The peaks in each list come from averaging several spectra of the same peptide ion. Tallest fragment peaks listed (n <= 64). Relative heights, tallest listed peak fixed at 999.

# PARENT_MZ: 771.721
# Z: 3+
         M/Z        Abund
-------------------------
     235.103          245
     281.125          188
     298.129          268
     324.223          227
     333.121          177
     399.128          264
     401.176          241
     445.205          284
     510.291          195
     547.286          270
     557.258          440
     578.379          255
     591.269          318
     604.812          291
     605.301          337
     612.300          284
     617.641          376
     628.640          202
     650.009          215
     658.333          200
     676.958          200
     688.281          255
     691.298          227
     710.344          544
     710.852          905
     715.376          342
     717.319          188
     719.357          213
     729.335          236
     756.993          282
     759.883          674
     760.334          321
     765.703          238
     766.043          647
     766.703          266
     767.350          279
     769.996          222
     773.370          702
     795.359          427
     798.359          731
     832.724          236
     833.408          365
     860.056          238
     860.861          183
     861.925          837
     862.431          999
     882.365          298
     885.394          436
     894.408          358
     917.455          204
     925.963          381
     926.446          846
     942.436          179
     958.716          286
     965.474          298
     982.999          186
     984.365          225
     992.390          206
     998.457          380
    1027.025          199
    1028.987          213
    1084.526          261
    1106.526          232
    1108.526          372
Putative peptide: FN(deam)SLQGFVPNPLLSPAHWC(cam)K - 75% or FNSLQ(deam)GFVPNPLLSPAHWC(cam)K - 15%
The fragments leave the site open.
Peak identities for the leading candidate: [(862.431, "y(15) 2+ iso1"), (710.852, "y(12) 2+ iso1"), (861.925, "y(15) 2+"), (798.359, "y(6)"), (759.883, "y(13) 2+"), (766.043, "parent-NH3 3+"), (710.344, "y(12) 2+"), (885.394, "y(7)"), (795.359, "b(7)"), (925.963, "y(16) 2+"), (998.457, "y(8)"), (833.408, "y(14) 2+"), (894.408, "b(8)"), (591.269, "b(5)"), (604.812, "y(10) 2+"), (445.205, "b(4)-H2O"), (767.350, "a(7)"), (547.286, "y(9)-H2O 2+"), (235.103, "a(2)"), (765.703, "parent-H2O 3+"), (324.223, "int(PLL)"), (917.455, "y(16)-NH3 2+")]

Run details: The material is from Zea mays. Spectra were acquired by CID fragmentation.